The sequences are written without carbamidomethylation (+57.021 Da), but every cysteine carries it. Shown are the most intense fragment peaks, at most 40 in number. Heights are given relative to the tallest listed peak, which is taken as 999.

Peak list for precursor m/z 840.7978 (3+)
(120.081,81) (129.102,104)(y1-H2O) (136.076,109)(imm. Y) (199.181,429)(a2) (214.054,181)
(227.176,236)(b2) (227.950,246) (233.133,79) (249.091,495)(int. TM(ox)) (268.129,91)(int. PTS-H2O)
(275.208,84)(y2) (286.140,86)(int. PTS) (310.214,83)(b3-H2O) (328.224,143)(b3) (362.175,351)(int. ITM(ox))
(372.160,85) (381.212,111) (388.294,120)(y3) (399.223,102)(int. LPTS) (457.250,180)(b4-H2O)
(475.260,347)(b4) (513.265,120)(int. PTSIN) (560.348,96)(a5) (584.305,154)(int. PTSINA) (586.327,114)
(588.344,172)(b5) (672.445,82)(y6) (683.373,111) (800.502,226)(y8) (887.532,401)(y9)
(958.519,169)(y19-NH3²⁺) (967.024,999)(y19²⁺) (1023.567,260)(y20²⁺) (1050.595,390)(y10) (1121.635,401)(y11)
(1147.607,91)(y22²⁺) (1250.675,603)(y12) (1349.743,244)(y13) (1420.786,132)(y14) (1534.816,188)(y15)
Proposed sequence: IITM(ox)LPTSINAVEAYSGANGILKK
Match probability: 0.99
Error: +1.8 ppm; Matched intensity: 88%; Neutral mass: 2519.372 Da; Residues the ladder does not order: P6-I9, G17-A18, N19-I21

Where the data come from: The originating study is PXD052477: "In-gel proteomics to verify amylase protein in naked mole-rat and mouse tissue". Species listed for the study: Mus musculus and Heterocephalus glaber. Tissue homogenized in RIPA, SDS-PAGE, gel bands (22-65 kDa) excised, reduced, alkylated, trypsin digested, StageTip cleanup; nanoLC C18 on Orbitrap Exploris 480 with FAIMS (-40/-60 V), DDA top 12. Experimental condition: extract: in-gel tryptic digest. Peptides were generated by digestion with trypsin. Peptides were fragmented with HCD and the spectra were recorded on Orbitrap Exploris 480.